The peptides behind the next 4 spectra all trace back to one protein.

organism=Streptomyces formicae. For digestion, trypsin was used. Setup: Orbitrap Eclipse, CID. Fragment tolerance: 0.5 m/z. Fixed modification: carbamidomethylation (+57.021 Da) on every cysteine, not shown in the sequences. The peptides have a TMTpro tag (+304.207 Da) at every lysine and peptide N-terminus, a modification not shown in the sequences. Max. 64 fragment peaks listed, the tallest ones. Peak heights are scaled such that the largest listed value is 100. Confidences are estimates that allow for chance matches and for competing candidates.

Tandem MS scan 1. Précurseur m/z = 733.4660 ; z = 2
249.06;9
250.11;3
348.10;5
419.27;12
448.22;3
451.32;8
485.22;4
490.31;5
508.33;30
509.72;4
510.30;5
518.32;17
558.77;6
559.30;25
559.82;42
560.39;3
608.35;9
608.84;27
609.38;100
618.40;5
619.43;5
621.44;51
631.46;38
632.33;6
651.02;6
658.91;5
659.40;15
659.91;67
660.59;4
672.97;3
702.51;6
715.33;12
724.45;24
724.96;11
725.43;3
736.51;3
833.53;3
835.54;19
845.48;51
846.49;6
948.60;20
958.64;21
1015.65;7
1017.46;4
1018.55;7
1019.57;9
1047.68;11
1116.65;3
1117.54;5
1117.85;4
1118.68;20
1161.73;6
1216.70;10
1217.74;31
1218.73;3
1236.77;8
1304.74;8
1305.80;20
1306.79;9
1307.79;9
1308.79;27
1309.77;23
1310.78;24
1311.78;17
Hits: {"NVLVDIGK": "99%"}
Explained peaks:
- b1, 419.27
- y1, 451.32
- y2, 508.33
- b2, 518.32
- y3, 621.44
- b3, 631.46
- b3+i, 632.33
- a4, 702.51
- parent-H2O^2, 724.45
- y4, 736.51
- y5, 835.54
- b5, 845.48
- b5+i, 846.49
- y6, 948.60
- b6, 958.64
- b7, 1015.65
- y7, 1047.68

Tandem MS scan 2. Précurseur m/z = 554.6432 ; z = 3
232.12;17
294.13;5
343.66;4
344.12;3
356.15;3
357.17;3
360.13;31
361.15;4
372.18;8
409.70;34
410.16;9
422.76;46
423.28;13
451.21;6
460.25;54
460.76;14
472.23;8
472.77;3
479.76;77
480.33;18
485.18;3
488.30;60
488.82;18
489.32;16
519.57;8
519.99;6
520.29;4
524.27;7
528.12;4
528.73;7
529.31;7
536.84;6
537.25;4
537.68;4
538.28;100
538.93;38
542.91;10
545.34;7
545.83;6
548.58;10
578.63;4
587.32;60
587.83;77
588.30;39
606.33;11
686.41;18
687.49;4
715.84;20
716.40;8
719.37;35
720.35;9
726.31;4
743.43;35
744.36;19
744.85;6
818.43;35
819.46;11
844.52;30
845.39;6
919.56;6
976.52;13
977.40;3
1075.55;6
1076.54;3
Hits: {"EGDIVTGVVQQGR": "99%"}
Explained peaks:
- y2, 232.12
- y5^2, 294.13
- y6^2, 343.66
- y3, 360.13
- y3+i, 361.15
- y7^2, 372.18
- b5^2, 409.70
- y8^2, 422.76
- b6-H2O^2, 451.21
- b6^2, 460.25
- y9^2, 472.23
- b7-H2O^2, 479.76
- y4, 488.30
- b7^2, 488.82
- y10^2, 528.73
- b8^2, 538.28
- parent-H2O^3, 548.58
- y5, 587.32
- b9^2, 587.83
- b3, 606.33
- y6, 686.41
- y6+i, 687.49
- b11^2, 715.84
- b4, 719.37
- b4+i, 720.35
- y7, 743.43
- b5, 818.43
- b5+i, 819.46
- y8, 844.52
- y8+i, 845.39
- b6, 919.56
- b7, 976.52
- b7+i, 977.40
- b8, 1075.55
- b8+i, 1076.54

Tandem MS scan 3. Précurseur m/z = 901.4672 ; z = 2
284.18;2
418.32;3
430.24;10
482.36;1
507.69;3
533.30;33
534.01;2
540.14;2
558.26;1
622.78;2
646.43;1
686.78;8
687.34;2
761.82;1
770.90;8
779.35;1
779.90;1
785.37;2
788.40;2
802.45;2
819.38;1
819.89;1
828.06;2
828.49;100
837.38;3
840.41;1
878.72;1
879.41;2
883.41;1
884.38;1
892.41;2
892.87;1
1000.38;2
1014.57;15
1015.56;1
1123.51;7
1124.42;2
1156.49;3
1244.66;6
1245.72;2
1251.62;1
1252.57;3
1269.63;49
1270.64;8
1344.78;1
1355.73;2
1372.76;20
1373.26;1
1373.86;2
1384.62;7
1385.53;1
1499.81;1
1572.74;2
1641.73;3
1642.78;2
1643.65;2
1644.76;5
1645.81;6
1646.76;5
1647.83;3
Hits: {"IDIRPDTEQPADQ": "99%"}
Explained peaks:
- b1, 418.32
- y4, 430.24
- b6^2, 507.69
- b2, 533.30
- y5, 558.26
- b8^2, 622.78
- b9^2, 686.78
- b11^2, 770.90
- b12^2, 828.49
- b6, 1014.57
- b6+i, 1015.56
- y10, 1156.49
- b8, 1244.66
- b8+i, 1245.72
- y11-NH3, 1252.57
- y11, 1269.63
- y11+i, 1270.64
- b9-NH3, 1355.73
- b9, 1372.76
- y12, 1384.62
- y12+i, 1385.53

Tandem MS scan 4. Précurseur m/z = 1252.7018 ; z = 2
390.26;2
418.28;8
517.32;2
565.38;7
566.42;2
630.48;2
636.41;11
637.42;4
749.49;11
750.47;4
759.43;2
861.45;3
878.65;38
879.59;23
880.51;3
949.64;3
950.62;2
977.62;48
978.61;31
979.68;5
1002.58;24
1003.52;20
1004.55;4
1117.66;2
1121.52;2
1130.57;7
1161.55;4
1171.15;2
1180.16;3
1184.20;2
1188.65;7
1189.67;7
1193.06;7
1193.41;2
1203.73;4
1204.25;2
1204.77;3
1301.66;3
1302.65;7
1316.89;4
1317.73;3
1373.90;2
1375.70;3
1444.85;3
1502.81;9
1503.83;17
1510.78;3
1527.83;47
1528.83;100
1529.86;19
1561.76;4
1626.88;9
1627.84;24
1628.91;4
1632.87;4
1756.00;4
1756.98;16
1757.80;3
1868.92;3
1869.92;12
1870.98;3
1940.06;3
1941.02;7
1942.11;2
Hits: {"LFALEVPEIADGSVEISAIAR": "99%"}
Explained peaks:
- a1, 390.26
- b1, 418.28
- y5, 517.32
- b2, 565.38
- b2+i, 566.42
- y6, 630.48
- b3, 636.41
- b3+i, 637.42
- b4, 749.49
- b4+i, 750.47
- y7, 759.43
- y17^2 or b5, 878.65
- a6, 949.64
- b6, 977.62
- b6+i, 978.61
- y10, 1002.58
- y10+i, 1003.52
- y11, 1117.66
- y12, 1188.65
- b8, 1203.73
- y13, 1301.66
- b9, 1316.89
- b9+i, 1317.73
- b11, 1502.81
- y15-NH3, 1510.78
- y15, 1527.83
- y16, 1626.88
- y17, 1756.00
- y18, 1868.92
- y19, 1940.06

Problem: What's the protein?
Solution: Transcription termination/antitermination protein NusA (nusA, A0A291QH72).

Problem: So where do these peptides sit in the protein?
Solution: EGDIVTGVVQQGR (114-126), NVLVDIGK (130-137), LFALEVPEIADGSVEISAIAR (188-208), IDIRPDTEQPADQ (317-329).

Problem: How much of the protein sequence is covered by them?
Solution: 55 of 329 residues, which is 17%.